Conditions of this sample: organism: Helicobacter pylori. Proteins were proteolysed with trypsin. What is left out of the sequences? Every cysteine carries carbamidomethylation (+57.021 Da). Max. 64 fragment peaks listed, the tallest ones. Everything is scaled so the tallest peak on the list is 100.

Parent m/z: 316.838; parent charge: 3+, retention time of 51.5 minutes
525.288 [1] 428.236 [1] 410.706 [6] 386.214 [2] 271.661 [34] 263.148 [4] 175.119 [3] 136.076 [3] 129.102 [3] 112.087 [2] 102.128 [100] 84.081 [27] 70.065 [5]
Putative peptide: KYDPNRR (prob. 98%)
Molecular formula: C40H65N15O12 | Theoretical neutral mass: 947.4937 Da | Bonds covered: 3 of 6 | Precursor neutral mass: 947.492 Da | Order taken from the database: Y2-D3, P4-R6
Assigned peaks: 175.119 y1, 271.661 y4^2, 410.706 y6^2, 428.236 y3-NH3, 525.288 y4-NH3, 263.148 y4-NH3^2, 70.065 Imm-P, 84.081 Imm-K-NH3, 112.087 Imm-R-NH3, 136.076 Imm-Y